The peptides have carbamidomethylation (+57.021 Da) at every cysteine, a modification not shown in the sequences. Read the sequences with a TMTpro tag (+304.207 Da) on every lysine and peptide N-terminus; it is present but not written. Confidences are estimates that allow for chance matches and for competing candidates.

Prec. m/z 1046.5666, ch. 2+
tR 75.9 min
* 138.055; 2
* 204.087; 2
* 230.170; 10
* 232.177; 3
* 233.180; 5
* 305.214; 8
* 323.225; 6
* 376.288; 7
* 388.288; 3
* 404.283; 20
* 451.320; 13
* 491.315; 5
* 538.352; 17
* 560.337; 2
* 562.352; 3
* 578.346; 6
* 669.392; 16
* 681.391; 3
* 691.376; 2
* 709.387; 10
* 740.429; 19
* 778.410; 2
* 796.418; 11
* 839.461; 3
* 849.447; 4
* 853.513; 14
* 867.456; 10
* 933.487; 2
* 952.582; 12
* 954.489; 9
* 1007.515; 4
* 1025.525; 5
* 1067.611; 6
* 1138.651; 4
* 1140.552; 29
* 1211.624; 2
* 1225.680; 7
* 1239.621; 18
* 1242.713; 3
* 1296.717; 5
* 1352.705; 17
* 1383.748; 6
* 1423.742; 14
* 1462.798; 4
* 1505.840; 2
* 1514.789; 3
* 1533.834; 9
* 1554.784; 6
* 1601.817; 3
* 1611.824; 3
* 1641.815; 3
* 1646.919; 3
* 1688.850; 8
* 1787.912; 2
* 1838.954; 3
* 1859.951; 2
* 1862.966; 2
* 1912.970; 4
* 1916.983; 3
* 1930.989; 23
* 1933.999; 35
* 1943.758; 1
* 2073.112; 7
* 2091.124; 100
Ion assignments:
mz,ion
451.320,y_1 +K
538.352,y_2 +S
669.392,y_3 +M
740.429,y_4 +A
853.513,y_5 +L
952.582,y_6 +V
1067.611,y_7 +D
1138.651,y_8 +A
1225.680,y_9 +S
1296.717,y_10 +A
1383.748,y_11 +S
1514.789,y_12 +M
1601.817,y_13 +S
1688.850,y_14 +S
404.283,b_1 +V
491.315,b_2 +S
578.346,b_3 +S
709.387,b_4 +M
796.418,b_5 +S
867.456,b_6 +A
954.489,b_7 +S
1025.525,b_8 +A
1140.552,b_9 +D
1239.621,b_10 +V
1352.705,b_11 +L
1423.742,b_12 +A
1554.784,b_13 +M
1641.815,b_14 +S
560.337,b_3-H2O
691.376,b_4-H2O
778.410,b_5-H2O
849.447,b_6-H2O
1007.515,b_8-H2O
376.288,a_1
681.391,a_4
839.461,a_6
1211.624,a_10
305.214,tag ion
Candidate: VSSMSASADVLAMSK 99%
PTMs: only the fixed ones
Precursor error: -0.7 ppm
Protein match: Cytochrome b-c1 complex subunit Rieske, mitochondrial (Uqcrfs1, P20788)
Taxon: Rattus norvegicus
Observed mass: 2091.119 Da

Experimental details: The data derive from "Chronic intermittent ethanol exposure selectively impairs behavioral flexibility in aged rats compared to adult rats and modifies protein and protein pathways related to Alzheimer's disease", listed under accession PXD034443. The sample originates from Rattus norvegicus. Conditions of this sample: material: hippocampus; time: aged (70 weeks old at start); tmt mix: ethanol gavage and water gavage rats; fraction: 8. The protease here was trypsin. Spectrometer: Q Exactive HF.